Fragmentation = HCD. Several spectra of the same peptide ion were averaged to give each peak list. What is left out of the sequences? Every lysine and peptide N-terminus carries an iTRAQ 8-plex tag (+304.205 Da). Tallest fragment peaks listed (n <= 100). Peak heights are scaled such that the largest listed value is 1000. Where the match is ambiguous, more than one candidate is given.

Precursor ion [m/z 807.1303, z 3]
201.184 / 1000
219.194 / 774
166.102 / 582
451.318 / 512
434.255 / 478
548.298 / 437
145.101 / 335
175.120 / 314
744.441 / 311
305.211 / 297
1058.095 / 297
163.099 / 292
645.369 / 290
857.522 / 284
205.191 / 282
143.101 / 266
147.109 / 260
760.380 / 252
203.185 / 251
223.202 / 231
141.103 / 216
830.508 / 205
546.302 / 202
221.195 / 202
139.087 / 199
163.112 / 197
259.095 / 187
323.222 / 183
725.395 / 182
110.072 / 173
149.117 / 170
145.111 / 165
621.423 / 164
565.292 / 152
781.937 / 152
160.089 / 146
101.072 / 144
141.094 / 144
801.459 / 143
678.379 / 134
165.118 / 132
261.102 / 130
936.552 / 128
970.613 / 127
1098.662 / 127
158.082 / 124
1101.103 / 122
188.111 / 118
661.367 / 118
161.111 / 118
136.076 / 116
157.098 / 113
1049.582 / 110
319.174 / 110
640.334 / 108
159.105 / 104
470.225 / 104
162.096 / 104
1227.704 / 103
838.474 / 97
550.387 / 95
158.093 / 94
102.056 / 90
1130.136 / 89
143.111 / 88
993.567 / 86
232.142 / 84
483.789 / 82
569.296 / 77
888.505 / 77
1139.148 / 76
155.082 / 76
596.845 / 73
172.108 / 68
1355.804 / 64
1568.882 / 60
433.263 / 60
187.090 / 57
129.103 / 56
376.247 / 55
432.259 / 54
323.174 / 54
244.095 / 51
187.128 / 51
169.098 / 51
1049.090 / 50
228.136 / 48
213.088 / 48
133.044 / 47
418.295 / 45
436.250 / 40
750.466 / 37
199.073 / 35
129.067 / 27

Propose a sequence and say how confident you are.
* ENPDKEQLLVVNLSGR - 99%

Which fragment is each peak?
ion	m/z
immonium Q	101.072
immonium E	102.056
y1-NH3	158.093
y3++	160.089
y1	175.120
y2	232.142
tag ion	305.211
y3	319.174
y4	432.259
b1	434.255
y5	546.302
b2	548.298
b5++	596.845
b6++	661.367
b7++	725.395
y7	744.441
b4	760.380
b8++	781.937
prec-NH3+++	801.459
y12++	830.508
b9++	838.474
y8	857.522
y14++	936.552
y9	970.613
y15++	993.567
y10	1098.662
y11	1227.704

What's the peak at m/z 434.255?
m/z 434.255 is labelled b1, which refers to the first residue (E), charge 1+.

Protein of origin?
Tryptophan synthase beta chain (trpB, P0A879), residues 364 to 379.

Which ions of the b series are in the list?
b1, b2, b4, b5, b6, b7, b8 and b9.